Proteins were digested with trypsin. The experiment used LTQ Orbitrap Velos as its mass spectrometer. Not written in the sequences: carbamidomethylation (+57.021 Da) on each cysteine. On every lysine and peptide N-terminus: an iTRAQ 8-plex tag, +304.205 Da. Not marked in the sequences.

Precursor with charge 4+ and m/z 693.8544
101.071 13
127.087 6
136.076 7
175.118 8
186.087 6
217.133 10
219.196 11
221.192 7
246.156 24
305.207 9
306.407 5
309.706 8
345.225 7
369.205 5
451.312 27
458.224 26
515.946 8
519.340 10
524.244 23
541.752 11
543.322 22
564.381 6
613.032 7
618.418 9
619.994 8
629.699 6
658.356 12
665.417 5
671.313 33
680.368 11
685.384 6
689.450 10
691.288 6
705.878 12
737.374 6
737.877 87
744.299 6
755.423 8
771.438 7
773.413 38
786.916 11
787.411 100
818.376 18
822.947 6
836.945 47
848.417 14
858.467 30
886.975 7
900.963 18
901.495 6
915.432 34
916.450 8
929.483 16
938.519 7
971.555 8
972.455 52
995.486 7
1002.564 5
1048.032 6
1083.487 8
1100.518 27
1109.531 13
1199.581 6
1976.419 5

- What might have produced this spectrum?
  TLVAIGTHDM(+15.99)DVVQGPFFYDAR
Conf.: 0.99

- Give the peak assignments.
  101.071 -> Imm-Q, 136.076 -> Imm-Y, 175.118 -> y1, 186.087 -> internal-QG, 246.156 -> y2, 458.224 -> y7++, 519.340 -> b2, 524.244 -> y4, 541.752 -> y9-H2O++, 618.418 -> b3, 671.313 -> y5, 680.368 -> b10++, 689.450 -> b4, 737.877 -> b11++, 787.411 -> b12++, 818.376 -> y6, 836.945 -> b13++, 900.963 -> b14++, 915.432 -> y7, 929.483 -> b15++, 972.455 -> y8, 1083.487 -> y9-NH3, 1100.518 -> y9, 1199.581 -> y10

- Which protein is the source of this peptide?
  phenylalanine--tRNA ligase (PHATRDRAFT_27709, B7G0G3), residues 163 to 184.

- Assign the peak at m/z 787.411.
  The peak at m/z 787.411 is b12++: the first 12 residues (TLVAIGTHDMDV), charge 2+.

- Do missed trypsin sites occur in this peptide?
  It has none.

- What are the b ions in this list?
  b2, b3, b4, b10, b11, b12, b13, b14 and b15.